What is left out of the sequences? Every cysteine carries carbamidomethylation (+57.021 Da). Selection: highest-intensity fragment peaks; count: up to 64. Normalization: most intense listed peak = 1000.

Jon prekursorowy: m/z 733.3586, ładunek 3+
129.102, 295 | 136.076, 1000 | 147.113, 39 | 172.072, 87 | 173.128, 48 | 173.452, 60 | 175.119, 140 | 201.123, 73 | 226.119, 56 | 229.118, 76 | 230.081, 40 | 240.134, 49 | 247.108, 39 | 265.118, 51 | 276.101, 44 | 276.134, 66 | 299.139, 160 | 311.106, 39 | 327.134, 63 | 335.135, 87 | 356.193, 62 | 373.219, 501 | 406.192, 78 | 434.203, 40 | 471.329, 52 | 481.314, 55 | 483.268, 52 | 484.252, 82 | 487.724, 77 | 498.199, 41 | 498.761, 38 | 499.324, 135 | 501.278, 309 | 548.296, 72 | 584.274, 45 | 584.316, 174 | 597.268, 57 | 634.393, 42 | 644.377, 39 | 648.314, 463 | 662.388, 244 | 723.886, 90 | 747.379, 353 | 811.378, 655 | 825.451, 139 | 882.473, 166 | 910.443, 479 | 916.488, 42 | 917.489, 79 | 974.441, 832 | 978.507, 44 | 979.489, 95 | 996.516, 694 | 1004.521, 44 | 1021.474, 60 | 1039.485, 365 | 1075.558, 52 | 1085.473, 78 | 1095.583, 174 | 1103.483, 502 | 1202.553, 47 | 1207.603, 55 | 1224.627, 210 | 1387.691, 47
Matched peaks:
136.076 → immonium Y
974.441 → y7
996.516 → b9
811.378 → y6
1103.483 → y8
373.219 → y3
910.443 → y7-CH4SO
648.314 → y5
1039.485 → y8-CH4SO
747.379 → y6-CH4SO
501.278 → y4
662.388 → b6
1224.627 → b11
1095.583 → b10
584.316 → y5-CH4SO
882.473 → b8
299.139 → YY-CO internal
175.119 → y1
825.451 → b7
499.324 → b5
979.489 → b9-NH3
172.072 → GN internal
335.135 → YGN internal
484.252 → y4-NH3
1085.473 → y8-H2O
406.192 → y6^2
487.724 → y7^2
229.118 → VE internal
201.123 → TV internal
548.296 → b10^2
327.134 → YY internal
356.193 → y3-NH3
226.119 → QP internal
481.314 → b5-H2O
1207.603 → b11-NH3
483.268 → y4-H2O
471.329 → a5
173.128 → TV-CO internal
1202.553 → y9
1387.691 → b12
276.101 → M(ox)Q internal
978.507 → b9-H2O
634.393 → a6
498.199 → YYGN internal
434.203 → YGNV internal
311.106 → YM(ox) internal
644.377 → b6-H2O
498.761 → b9^2
Leading candidate: KIGTVYYGNVEYYM(ox)QPTR, 99%
Molecular formula: C100H148N24O30S; Calculated mass: 2197.0514 Da; Precursor error: +1.2 ppm; Intensity explained: 89%; Cleavages seen: 12 of 17; Cleavage: one end was not made by the enzyme

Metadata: The study's record names Sulfurospirillum multivorans and Sulfurospirillum cavolei NBRC 109482. Sample details: material: cells; extract: crude extract, short SDS gel cleanup. The proteins underwent trypsin digestion. The instrument was Orbitrap Fusion, and the fragmentation method was HCD.